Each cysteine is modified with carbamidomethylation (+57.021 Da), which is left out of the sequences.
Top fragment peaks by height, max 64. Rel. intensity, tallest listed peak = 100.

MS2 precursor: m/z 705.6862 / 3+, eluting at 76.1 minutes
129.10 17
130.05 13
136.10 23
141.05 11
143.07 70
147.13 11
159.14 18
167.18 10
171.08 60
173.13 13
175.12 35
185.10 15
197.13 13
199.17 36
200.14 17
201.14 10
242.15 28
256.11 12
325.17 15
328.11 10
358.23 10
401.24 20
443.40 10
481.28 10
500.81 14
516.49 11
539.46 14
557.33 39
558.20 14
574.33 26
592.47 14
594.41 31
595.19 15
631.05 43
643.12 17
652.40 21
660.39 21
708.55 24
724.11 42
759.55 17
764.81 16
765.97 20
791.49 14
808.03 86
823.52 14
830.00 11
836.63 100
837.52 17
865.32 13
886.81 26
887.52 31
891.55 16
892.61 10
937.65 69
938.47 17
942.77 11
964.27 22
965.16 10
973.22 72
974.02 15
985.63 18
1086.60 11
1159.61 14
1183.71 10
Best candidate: GLATTGPAWLFCPADRPER (almost certain)
PTMs: only the fixed ones
Monoisotopic mass: 2114.0367 Da
Mass error: +0.0 ppm
Cleavages seen: 12 of 18
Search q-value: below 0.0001
From protein: Citrate lyase (Beta subunit) (MSMEI_4596, I7G5V7)
Observed mass: 2114.037 Da
What each peak is: a2 at 143.07, immonium W at 159.14, b2 at 171.08, y1 at 175.12, b3 at 242.15, b4-H2O at 325.17, y3 at 401.24, y8++ or y12-H2O+++ at 500.81, y4 at 557.33, y4 iso1 at 558.20, y9++ at 574.33, y10++ at 631.05, y11++ at 724.11, y12++ at 759.55, y13++ at 808.03, y14++ at 836.63, y15++ at 886.81, y16++ at 937.65, y17++ at 973.22

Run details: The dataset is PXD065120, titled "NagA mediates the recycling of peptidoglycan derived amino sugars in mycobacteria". Source species: Mycolicibacterium smegmatis. The digestion used trypsin. Acquisition was done on Orbitrap Fusion. Fragment tolerance: 0.5 m/z.